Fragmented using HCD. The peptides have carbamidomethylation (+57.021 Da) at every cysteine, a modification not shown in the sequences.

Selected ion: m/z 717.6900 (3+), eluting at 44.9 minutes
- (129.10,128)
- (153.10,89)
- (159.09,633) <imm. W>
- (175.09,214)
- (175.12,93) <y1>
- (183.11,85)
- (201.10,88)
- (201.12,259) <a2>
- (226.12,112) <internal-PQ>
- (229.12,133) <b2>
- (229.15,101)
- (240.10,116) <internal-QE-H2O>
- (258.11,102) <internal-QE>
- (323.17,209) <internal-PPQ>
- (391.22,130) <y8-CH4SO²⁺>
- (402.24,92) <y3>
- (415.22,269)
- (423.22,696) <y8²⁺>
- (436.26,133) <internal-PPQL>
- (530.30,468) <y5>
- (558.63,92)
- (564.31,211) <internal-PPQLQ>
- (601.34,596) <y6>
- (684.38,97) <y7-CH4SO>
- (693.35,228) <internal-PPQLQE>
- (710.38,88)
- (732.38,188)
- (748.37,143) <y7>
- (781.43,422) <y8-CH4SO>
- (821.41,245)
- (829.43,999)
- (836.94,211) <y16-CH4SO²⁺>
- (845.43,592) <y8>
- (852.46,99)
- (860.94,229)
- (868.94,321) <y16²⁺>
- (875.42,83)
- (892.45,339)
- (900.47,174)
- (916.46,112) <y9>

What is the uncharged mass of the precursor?
It is 2150.048 Da, since (m/z − 1.00728) × 3 gives that value.

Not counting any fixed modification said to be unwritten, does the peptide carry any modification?
Yes, specifically oxidation on M13.

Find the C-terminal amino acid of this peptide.
That is arginine (R).

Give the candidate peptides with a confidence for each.
EVWPPQLQEQAPM(ox)AGALNR
Reliability: 0.99